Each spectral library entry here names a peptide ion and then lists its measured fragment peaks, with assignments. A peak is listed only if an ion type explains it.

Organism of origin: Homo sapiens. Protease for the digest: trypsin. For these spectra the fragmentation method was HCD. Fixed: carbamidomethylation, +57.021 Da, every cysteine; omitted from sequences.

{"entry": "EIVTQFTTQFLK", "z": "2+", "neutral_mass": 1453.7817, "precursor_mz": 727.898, "masses": [129.103, 130.087, 183.113, 201.123, 215.140, 225.123, 230.114, 243.135, 342.201, 425.237, 636.375, 737.426, 884.485, 1012.544, 1113.601, 1114.596, 1212.647], "heights": [5, 6, 6, 9, 100, 9, 15, 64, 10, 14, 11, 35, 60, 18, 54, 56, 15], "assignment": ["y1-H2O", "y1-NH3", "int VT-H2O", "int VT", "a2", "b2-H2O", "int TQ", "b2", "b3", "b4-H2O", "y5", "y6", "y7", "y8", "y9", "y9 13C", "y10"]}
Certainty: almost certain

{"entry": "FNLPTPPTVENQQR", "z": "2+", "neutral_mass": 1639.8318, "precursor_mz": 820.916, "masses": [101.071, 120.080, 171.112, 173.127, 175.118, 199.106, 201.122, 228.132, 244.091, 245.090, 262.117, 372.147, 375.201, 486.244, 534.772, 545.274, 624.810, 625.317, 633.823, 674.317, 690.366, 811.917, 971.493, 1068.535, 1169.585, 1266.636], "heights": [3, 13, 5, 13, 9, 6, 14, 3, 3, 5, 48, 4, 9, 5, 100, 3, 3, 3, 8, 4, 7, 4, 7, 30, 5, 26], "assignment": ["Q immonium", "F immonium", "int PT-CO", "int TV-CO", "y1", "int PT", "int TV", "int NL", "int EN", "b2-NH3", "b2", "int ENQ", "b3", "y8^2", "y9^2", "y4", "y11-H2O^2", "y11-H2O^2 13C", "y11^2", "y5", "y12^2", "p-H2O^2", "y8", "y9", "y10", "y11"]}
Certainty: almost certain

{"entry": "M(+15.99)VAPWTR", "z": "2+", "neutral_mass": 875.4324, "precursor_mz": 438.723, "masses": [141.103, 158.093, 159.093, 169.098, 175.120, 183.114, 219.117, 247.112, 254.151, 256.147, 259.141, 276.168, 280.154, 284.140, 318.150, 385.189, 406.727, 462.246, 542.276, 559.302, 612.332, 613.310, 630.338, 729.406], "heights": [14, 3, 2, 11, 25, 12, 62, 24, 17, 2, 2, 7, 6, 8, 20, 5, 5, 9, 6, 100, 6, 3, 77, 8], "assignment": ["int AP-CO", "y1-NH3", "W immonium", "int AP", "y1", "b2-CH4SO", "a2", "b2", "b3-CH4SO", "int PW-CO", "y2-NH3", "y2", "y4^2", "int PW", "b3", "int PWT", "p-CH4SO^2", "y3", "y4-NH3", "y4", "y5-H2O", "y5-NH3", "y5", "y6"]}
Certainty: highly likely

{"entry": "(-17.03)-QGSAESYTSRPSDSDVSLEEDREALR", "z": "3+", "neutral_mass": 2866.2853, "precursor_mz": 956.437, "masses": [136.077, 175.119, 299.135, 322.697, 327.130, 359.242, 380.210, 444.731, 456.172, 488.283, 525.192, 543.212, 565.795, 658.845, 759.877, 871.414, 909.434, 950.442, 1000.473, 1050.452, 1051.458, 1073.014, 1073.510, 1113.562, 1198.057, 1255.044, 1290.563, 1349.567, 1551.622, 2223.925], "heights": [4, 37, 15, 83, 13, 16, 20, 16, 17, 4, 5, 5, 5, 100, 84, 5, 34, 48, 11, 13, 17, 6, 14, 4, 17, 15, 6, 53, 45, 19], "assignment": ["Y immonium", "y1", "a4", "y5^2", "b4", "y3", "y6^2", "y7^2", "b5", "y4", "b6-H2O", "b6", "y9^2", "y11^2", "y13^2", "y23^3", "y16^2", "p-H2O^3", "y8-NH3", "b10", "b10 13C", "y19-NH3^2", "y19-NH3^2 13C", "y9-NH3", "y21-NH3^2", "b23^2", "b24^2", "b13", "b15", "b21"]}
Certainty: almost certain